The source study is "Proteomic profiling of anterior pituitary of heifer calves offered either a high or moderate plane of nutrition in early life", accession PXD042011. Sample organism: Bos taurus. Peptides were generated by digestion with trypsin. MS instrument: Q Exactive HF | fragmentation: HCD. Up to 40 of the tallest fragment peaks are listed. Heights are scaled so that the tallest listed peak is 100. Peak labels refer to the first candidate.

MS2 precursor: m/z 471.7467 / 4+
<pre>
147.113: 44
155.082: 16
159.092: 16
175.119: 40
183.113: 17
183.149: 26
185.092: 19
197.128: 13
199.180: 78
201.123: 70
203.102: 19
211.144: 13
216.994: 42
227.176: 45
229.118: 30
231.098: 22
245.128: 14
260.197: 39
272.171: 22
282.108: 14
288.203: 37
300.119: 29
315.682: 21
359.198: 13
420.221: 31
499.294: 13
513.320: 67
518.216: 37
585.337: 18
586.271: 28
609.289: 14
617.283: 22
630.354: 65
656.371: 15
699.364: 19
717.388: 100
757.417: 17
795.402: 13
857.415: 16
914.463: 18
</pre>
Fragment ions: 175.119: y1, 201.123: a2, 229.118: b2, 272.171: y2, 857.415: b8, 914.463: y8
Match: IDSFHVTGLPDNSTKPR
ID confidence: 90%
Chemical formula: C82H130N24O27
Explained intensity: 16%
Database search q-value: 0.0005
Protein match: Vacuolar protein sorting 13 homolog A (VPS13A, F1MM35)
Observed mass: 1882.958 Da
Order taken from the database: I1-D2, S3-G8, P10-K15